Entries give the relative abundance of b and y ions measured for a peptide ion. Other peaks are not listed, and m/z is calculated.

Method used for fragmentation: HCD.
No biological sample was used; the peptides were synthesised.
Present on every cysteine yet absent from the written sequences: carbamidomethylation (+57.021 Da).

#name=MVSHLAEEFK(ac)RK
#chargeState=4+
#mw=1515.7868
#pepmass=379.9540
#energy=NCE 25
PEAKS
429.567[100.0] y10+++,462.589[90.0] y11+++,400.556[61.0] y9+++,531.801[58.0] y8++,475.259[54.0] y7++,643.846[34.0] y10++,600.330[30.0] y9++,310.698[18.0] y4++,
439.740[15.0] y6++,375.219[10.0] y5++,620.388[8.0] y4,473.319[7.0] y3,749.430[7.0] y5,949.510[6.0] y7,878.473[5.0] y6,147.113[3.0] y1,
231.116[3.0] b2,303.214[3.0] y2,354.870[3.0] y8+++,455.207[2.0] b4,1062.594[2.0] y8

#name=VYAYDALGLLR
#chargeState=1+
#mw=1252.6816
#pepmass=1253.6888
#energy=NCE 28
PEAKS
642.430[100.0] y6,175.119[16.0] y1,966.493[7.0] b9,683.304[6.0] b6,853.409[6.0] b8,796.388[4.0] b7,458.309[3.0] y4,571.393[3.0] y5,
757.457[3.0] y7,991.557[3.0] y9,1079.577[3.0] b10,334.176[2.0] b3,612.266[2.0] b5,288.203[1.0] y2,401.287[1.0] y3,920.520[1.0] y8

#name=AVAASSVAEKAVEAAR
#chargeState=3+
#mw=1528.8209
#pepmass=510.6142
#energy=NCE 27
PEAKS
680.365[100.0] y14++,644.846[20.0] y13++,171.113[15.0] b2,609.328[15.0] y12++,242.150[5.0] b3,565.812[4.0] y11++,616.341[3.0] y6,944.516[3.0] y9,
446.236[2.0] y4,472.762[2.0] y9++,522.296[2.0] y10++,545.304[2.0] y5,729.899[2.0] y15++,744.436[2.0] y7,873.479[2.0] y8,317.193[1.0] y3

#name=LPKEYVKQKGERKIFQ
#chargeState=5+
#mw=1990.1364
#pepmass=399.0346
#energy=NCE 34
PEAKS
147.076[100.0] y1,294.145[30.9] y2,631.372[23.7] y10++,877.489[18.6] y7,567.325[16.5] y9++,680.907[16.5] y11++,1005.584[12.4] y8,594.340[11.3] y14+++,
762.438[11.3] y12++,454.273[10.3] y11+++,826.960[9.3] y13++,439.248[7.2] y7++,528.979[7.2] b13+++,486.281[6.2] b12+++,1133.643[6.2] y9,551.642[5.2] y13+++,
211.144[4.1] b2,508.628[4.1] y12+++,434.247[2.1] b11+++,468.282[2.1] b4

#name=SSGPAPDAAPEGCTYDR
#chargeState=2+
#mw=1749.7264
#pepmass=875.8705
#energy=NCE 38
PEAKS
997.404[100.0] y8,1351.558[46.0] y12,1139.479[39.0] y10,175.119[28.0] y1,771.309[26.0] y6,1068.442[25.0] y9,1254.505[10.0] y11,900.352[6.0] y7,
400.183[5.0] b5,453.209[5.0] y3,329.146[4.0] b4,499.206[4.0] y8++,554.257[4.0] y4,1422.595[4.0] y13,290.146[3.0] y2,676.283[3.0] y12++,
232.093[2.0] b3,714.288[2.0] y5,683.299[1.0] b8

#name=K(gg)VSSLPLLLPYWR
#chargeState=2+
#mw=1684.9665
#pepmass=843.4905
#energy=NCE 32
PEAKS
1057.619[100.0] y8,1344.767[63.0] y11,621.314[38.0] y4,629.362[19.0] b5,734.398[14.0] y5,1257.735[14.0] y10,342.214[11.0] b2,1170.703[8.0] y9,
429.246[7.0] b3,1065.667[7.0] b9,847.482[6.0] y6,1443.836[4.0] y12,175.119[3.0] y1,960.567[3.0] y7

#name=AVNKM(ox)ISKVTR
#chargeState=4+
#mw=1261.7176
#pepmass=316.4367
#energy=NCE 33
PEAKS
375.235[100.0] y3,590.362[76.0] y5,276.167[74.0] y2,703.446[69.0] y6,175.119[56.0] y1,503.330[34.0] y4,171.113[10.0] b2,295.685[7.0] y5++,
489.792[7.0] y8++,850.482[7.0] y7,352.227[6.0] y6++,425.744[6.0] y7++,252.169[5.0] y4++

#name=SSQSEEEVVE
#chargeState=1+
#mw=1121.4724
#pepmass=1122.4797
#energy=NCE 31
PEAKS
777.290[100.0] b7,648.247[53.0] b6,876.358[52.0] b8,390.162[40.0] b4,519.205[38.0] b5,303.130[32.0] b3,247.129[21.0] y2

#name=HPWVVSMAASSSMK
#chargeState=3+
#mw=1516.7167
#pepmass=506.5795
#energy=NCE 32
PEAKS
681.324[100.0] y7,610.286[95.0] y6,539.249[65.0] y5,520.267[43.0] b4,706.367[41.0] b6,235.119[39.0] b2,899.396[24.0] y9,619.335[22.0] b5,
452.217[21.0] y4,837.408[21.0] b7,812.364[19.0] y8,365.185[12.0] y3,278.153[11.0] y2,908.445[9.0] b8,147.113[8.0] y1,353.687[6.0] b6++,
421.198[6.0] b3,310.171[2.0] b5++,406.686[2.0] y8++,419.207[2.0] b7++,454.726[2.0] b8++,270.128[1.0] y5++,305.647[1.0] y6++,979.482[1.0] b9

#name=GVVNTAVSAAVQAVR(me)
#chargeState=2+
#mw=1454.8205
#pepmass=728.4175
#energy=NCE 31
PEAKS
815.473[100.0] y8,914.542[74.0] y9,985.579[45.0] y10,728.441[30.0] y7,657.404[24.0] y6,1086.627[21.0] y11,1200.670[20.0] y12,586.367[13.0] y5,
487.299[10.0] y4,256.166[9.0] b3,157.097[8.0] b2,189.135[8.0] y1,542.293[7.0] b6,359.240[5.0] y3,471.256[5.0] b5,641.362[5.0] b7,
1299.738[4.0] y13,288.203[3.0] y2,370.208[3.0] b4,799.431[1.0] b9

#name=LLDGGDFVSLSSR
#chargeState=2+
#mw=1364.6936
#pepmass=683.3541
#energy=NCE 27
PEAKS
1139.533[100.0] y11,549.299[38.0] y5,227.175[34.0] b2,1024.506[30.0] y10,648.367[21.0] y6,795.436[18.0] y7,342.202[12.0] b3,349.183[12.0] y3,
967.484[11.0] y9,910.463[10.0] y8,626.812[8.0] y12++,462.267[6.0] y4,571.272[5.0] b6,1252.617[5.0] y12,262.151[4.0] y2,718.341[3.0] b7,
817.409[3.0] b8,175.119[2.0] y1,399.224[2.0] b4,570.270[2.0] y11++,456.245[1.0] b5

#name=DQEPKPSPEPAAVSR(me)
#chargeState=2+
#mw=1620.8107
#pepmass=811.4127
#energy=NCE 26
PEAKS
625.349[100.0] y12++,753.899[76.0] y14++,1024.542[68.0] y10,614.362[10.0] y6,840.457[9.0] y8,512.775[8.0] y10++,689.870[8.0] y13++,1249.690[8.0] y12,
1008.463[6.0] b9,244.093[5.0] b2,373.135[4.0] b3,598.283[3.0] b5,782.368[3.0] b7,1152.637[3.0] y11,189.135[2.0] y1,927.489[2.0] y9,
576.822[1.0] y11++,695.336[1.0] b6